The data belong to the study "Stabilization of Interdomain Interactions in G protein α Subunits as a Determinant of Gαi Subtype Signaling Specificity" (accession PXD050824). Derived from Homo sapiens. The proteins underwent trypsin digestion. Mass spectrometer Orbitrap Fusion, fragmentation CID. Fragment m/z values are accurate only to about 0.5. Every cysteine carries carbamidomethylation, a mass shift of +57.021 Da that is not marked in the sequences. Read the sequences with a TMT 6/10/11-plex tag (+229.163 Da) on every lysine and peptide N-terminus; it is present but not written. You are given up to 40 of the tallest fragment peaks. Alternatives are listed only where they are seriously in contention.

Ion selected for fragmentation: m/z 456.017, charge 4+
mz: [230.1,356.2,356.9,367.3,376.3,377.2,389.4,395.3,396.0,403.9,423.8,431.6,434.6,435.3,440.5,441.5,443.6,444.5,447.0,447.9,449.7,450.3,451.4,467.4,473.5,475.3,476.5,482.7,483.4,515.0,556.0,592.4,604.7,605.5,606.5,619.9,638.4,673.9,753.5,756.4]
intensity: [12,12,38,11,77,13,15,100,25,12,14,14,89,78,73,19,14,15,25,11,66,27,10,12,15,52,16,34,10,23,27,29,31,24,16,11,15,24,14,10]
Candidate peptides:
1. HESQKDYVK - 99%
Chemical formula: C73[13C]12H136N17[15N]3O23; Calculated monoisotopic mass: 1820.0401 Da; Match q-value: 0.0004; Source protein: Src substrate cortactin (CTTN, Q14247); Position in protein: 222-230; Order taken from the database: E2-S3
Identified fragments:
- b6 3+, 395.3
- y1, 376.3
- b7 3+, 449.7
- y2, 475.3
- b8 3+, 482.7
- b6 2+, 592.4
- y5 2+, 556.0
- b7 2+, 673.9
- y2 isotope, 476.5
- y3, 638.4
- y4, 753.5
- b4 2+, 356.2
- b1, 367.3
- y6 2+, 619.9